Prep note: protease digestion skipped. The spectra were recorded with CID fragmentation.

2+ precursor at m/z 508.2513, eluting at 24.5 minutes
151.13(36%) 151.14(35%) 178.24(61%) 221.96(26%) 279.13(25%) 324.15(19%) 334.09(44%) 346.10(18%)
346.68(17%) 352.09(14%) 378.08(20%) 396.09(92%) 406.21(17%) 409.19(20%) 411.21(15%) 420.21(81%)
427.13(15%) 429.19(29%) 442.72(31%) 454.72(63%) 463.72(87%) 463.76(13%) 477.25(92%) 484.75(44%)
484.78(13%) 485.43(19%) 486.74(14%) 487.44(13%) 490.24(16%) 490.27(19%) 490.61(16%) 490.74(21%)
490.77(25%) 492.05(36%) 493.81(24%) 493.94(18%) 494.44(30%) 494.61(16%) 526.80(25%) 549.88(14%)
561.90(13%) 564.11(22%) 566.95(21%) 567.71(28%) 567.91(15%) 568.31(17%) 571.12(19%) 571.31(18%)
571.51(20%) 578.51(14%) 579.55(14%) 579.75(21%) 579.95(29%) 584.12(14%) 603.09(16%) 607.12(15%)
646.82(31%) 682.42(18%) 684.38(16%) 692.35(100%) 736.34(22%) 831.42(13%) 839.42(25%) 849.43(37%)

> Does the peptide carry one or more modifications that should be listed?
Modifications to report: none.

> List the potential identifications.
HRDPSVFSA [90%]

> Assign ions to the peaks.
* 324.15 = y3
* 409.19 = b3
* 692.35 = b6
* 346.68 = b6(2+)
* 839.42 = b7
* 420.21 = b7(2+)
* 463.72 = b8(2+)
* 411.21 = b7-H2O(2+)
* 454.72 = b8-H2O(2+)